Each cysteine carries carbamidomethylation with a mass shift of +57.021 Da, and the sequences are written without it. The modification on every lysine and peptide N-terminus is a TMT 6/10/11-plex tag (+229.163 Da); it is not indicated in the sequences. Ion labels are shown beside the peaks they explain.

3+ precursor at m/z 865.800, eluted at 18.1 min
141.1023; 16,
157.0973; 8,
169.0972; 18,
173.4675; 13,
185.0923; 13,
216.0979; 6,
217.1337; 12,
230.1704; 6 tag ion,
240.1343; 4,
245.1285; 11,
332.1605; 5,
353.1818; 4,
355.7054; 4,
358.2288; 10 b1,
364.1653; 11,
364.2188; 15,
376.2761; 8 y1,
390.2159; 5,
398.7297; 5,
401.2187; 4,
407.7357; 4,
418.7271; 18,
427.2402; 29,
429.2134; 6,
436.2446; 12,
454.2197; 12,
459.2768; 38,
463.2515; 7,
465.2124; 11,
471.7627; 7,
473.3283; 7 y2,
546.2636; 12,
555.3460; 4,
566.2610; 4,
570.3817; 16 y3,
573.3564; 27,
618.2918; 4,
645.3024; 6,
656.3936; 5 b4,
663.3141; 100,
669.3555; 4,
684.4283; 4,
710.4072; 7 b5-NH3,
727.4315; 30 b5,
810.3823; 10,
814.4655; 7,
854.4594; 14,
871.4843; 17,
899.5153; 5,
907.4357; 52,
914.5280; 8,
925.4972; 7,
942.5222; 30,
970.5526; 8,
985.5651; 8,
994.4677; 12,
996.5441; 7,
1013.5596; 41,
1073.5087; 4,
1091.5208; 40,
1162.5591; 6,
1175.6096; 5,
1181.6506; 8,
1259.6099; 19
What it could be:
  QQVAAPAQDQAAAGTATSEPPK, fairly high, 90%
Elemental formula: C105[13C]8H185N29[15N]2O38
Calculated mass: 2594.3706 Da
Protein's organism: Chaetomium thermophilum
Neutral mass: 2594.378 Da

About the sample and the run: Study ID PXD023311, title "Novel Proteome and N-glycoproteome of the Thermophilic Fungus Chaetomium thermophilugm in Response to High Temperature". Origin (species): Thermochaetoides thermophila. Recorded for this sample: strain: CGMCC 3.17990; material: mycelium; medium: CCM medium; time: 3 days growth; temperature: 30, 50 and 55 °C mixed in one TMT set; fraction: 3. Digestion protease: trypsin. Instrument and fragmentation method: Q Exactive Plus, HCD.